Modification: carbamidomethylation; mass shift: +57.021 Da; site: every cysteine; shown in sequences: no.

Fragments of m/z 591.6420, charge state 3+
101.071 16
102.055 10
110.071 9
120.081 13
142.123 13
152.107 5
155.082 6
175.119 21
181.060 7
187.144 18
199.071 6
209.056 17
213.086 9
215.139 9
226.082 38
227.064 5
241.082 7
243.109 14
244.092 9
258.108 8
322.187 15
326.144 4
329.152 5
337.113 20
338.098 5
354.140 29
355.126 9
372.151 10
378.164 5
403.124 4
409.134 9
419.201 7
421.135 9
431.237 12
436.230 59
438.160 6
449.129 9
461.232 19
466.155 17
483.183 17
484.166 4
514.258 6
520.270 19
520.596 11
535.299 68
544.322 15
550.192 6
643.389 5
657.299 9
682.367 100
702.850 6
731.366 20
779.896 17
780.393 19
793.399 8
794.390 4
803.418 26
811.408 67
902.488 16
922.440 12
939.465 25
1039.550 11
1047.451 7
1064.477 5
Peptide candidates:
  LTPGTTYHVCVLAANR, secure
Modifications: only the fixed ones; Calculated mass: 1771.9039 Da; Protein match: Leucine-rich repeat neuronal protein 4 (Lrrn4, P59383); Position in protein: 637-652; Order not fixed by the main ion series: L1-T2, T5-Y7, A13-N15
Interpreted peaks: 110.07 imm(H), 175.12 y1, 187.14 a2, 215.14 b2, 431.24 y4, 520.27 y9++, 544.32 y5, 643.39 y6, 657.30 int PGTTYH, 702.85 y12++, 731.37 y13++, 779.90 y14++, 780.39 y14++ 13C, 803.42 y7, 902.49 y8, 1039.55 y9
Probably mixed in: ENQEFVNFR/2 at m/z 591.78, with 244.09 b2, 322.19 y2, 372.15 b3, 436.23 y3, 535.30 y4, 682.37 y5, 811.41 y6, 939.47 y7

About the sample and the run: The origin of the sample is Mus musculus. Experimental condition: genotype: wild type; material: heart; extract: integral membrane fraction (carbonate-extracted); time: adult. Digestion: trypsin.